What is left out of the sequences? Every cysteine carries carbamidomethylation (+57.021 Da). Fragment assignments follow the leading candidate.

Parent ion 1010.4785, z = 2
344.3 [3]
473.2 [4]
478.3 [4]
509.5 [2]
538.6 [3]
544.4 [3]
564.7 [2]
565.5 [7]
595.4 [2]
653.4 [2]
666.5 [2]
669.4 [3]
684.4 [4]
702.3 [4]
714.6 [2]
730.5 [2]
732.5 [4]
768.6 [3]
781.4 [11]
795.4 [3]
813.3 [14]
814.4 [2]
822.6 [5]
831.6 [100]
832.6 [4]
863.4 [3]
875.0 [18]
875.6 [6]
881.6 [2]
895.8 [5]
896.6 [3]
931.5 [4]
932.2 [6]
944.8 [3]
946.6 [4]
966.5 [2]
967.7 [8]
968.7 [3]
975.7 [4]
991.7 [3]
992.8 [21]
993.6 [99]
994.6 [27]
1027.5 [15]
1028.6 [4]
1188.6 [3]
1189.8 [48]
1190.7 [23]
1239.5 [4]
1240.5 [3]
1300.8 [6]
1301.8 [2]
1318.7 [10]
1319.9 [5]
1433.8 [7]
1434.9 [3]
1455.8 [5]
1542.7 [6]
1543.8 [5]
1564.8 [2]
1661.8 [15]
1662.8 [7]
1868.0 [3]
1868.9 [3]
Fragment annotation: [(478.3, "y4"), (565.5, "y5 +S"), (781.4, "y7 +SE"), (993.6, "y9 +PD"), (1189.8, "y11 +PV"), (595.4, "y11²⁺"), (1318.7, "y12 +E"), (1433.8, "y13 +D"), (1564.8, "y14 +M"), (1661.8, "y15 +P"), (875.0, "y16²⁺ +S"), (702.3, "b7"), (1027.5, "b10 +EPV"), (1455.8, "b14"), (1542.7, "b15 +S"), (1868.0, "b18 +PVE"), (1300.8, "y12-H2O"), (684.4, "b7-H2O"), (813.3, "b8-H2O"), (831.6, "b8 or y15²⁺"), (814.4, "b8-H2O M+1"), (994.6, "y9 M+1"), (1028.6, "b10 M+1"), (1190.7, "y11 M+1"), (1319.9, "y12 M+1"), (1434.9, "y13 M+1"), (1543.8, "b15 M+1"), (1662.8, "y15 M+1"), (1868.9, "b18 M+1")]
Candidate: ASLSPMDEPVPDSESPVEK(+6)
P(correct): 99%
Molecular formula: C79[13C]6H136N20O34S; Theoretical neutral mass: 2018.9450 Da; Precursor mass error: -1.3 ppm; Bonds covered: 11 of 18; Taxon: Mus musculus; Precursor neutral mass: 2018.942 Da; Stretches of unproven order: A1-L3, P9-V10, P11-D12, S13-E14, P16-E18

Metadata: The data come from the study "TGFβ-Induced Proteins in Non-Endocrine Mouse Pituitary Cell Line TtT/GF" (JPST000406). Sample from Mus musculus. Sample details: strain: TtT/GF; material: cultured cells; silac mix: vehicle (light) and TGFβ (heavy); fraction: fraction 1. Protease: trypsin. Instrument | LTQ Orbitrap. MS2 resolution: low (0.5 m/z tolerance).